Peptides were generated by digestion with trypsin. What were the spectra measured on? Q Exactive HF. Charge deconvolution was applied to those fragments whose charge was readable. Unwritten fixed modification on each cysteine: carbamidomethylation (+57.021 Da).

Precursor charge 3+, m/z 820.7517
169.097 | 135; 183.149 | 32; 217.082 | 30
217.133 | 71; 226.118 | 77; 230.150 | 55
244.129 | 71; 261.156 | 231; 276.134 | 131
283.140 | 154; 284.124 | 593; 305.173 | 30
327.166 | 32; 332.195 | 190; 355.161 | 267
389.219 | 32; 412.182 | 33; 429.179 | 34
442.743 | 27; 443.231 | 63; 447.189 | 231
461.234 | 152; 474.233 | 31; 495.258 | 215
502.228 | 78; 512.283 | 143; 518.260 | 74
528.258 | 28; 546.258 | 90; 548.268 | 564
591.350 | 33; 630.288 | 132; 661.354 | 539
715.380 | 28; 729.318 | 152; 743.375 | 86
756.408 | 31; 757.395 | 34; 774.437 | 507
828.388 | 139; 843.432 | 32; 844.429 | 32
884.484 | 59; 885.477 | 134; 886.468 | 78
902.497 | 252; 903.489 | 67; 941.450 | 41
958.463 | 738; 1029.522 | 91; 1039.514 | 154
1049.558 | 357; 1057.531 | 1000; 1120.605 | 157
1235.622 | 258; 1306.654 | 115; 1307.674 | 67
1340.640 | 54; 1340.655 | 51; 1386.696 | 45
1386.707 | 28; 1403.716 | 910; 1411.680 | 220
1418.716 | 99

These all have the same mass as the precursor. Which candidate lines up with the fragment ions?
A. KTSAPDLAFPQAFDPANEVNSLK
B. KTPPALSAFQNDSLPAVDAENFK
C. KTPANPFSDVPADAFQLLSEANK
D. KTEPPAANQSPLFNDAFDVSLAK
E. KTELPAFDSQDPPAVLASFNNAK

Candidate C.

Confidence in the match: 99%
Assignments: 169.097 [int. PA], 217.082 [int. SE], 230.150 [b2], 244.129 [y2-NH3], 261.156 [y2], 276.134 [int. FQ], 283.140 [int. PAN], 284.124 [int. PAD], 305.173 [b6²⁺], 332.195 [y3], 355.161 [int. PADA], 389.219 [int. FQL], 442.743 [y8-H2O²⁺], 443.231 [y4-H2O], 447.189 [int. PFSD], 461.234 [y4], 495.258 [b5-NH3], 502.228 [int. PADAF], 512.283 [b5], 546.258 [int. PFSDV], 548.268 [y5], 630.288 [int. PADAFQ], 661.354 [y6], 743.375 [y14-NH3²⁺], 756.408 [b7], 757.395 [y7-NH3], 774.437 [y7], 843.432 [b8], 844.429 [y16-NH3²⁺], 884.484 [y8-H2O], 885.477 [y8-NH3], 902.497 [y8], 941.450 [b9-NH3], 958.463 [b9], 1039.514 [b10-H2O], 1049.558 [y9], 1057.531 [b10], 1120.605 [y10], 1235.622 [y11], 1306.654 [y12], 1340.655 [b13], 1386.696 [y13-NH3], 1403.716 [y13], 1411.680 [b14]